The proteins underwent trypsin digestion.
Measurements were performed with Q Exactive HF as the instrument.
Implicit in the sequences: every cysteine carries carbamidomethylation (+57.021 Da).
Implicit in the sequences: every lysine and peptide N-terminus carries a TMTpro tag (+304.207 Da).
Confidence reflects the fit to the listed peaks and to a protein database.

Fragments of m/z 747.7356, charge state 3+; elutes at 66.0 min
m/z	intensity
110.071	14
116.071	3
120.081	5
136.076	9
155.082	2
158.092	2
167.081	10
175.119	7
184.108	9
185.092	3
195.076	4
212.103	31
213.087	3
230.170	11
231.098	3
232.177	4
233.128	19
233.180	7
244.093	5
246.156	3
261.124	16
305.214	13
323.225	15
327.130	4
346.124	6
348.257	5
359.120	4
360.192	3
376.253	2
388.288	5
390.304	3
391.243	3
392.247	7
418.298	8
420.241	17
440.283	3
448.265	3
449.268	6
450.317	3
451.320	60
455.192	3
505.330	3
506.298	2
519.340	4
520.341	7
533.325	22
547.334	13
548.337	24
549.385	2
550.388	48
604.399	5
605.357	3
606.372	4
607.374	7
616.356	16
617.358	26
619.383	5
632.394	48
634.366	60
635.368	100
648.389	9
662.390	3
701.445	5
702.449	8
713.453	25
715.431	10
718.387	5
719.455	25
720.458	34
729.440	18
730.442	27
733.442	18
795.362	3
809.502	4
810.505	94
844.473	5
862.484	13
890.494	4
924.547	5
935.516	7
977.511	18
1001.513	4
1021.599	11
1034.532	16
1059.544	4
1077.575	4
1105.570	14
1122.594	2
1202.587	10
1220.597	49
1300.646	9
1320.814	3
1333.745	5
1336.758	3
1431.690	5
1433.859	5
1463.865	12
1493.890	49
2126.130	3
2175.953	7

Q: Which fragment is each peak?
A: 810.505 y(4) | 451.320 y(1) | 1220.597 b(9) | 632.394 b(3) | 550.388 y(2) | 713.453 y(3) | 533.325 b(2) | 977.511 b(6) | 733.442 b(4) | 420.241 b(1) | 1034.532 b(7) | 1105.570 b(8) | 305.214 cleaved tag | 862.484 b(5) | 1021.599 y(6) | 715.431 b(4)-H2O | 1202.587 b(9)-H2O | 136.076 imm(Y) | 392.247 a(1) | 346.124 int(TED) | 604.399 a(3) | 844.473 b(5)-H2O | 924.547 y(5) | 1431.690 b(11) | 244.093 int(DGA) | 1077.575 a(8) | 359.120 int(DGAD) | 327.130 int(DPN) | 360.192 int(PYV) | 505.330 a(2)

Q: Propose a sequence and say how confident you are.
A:
* DLVTEDGADPNPYVK (99%)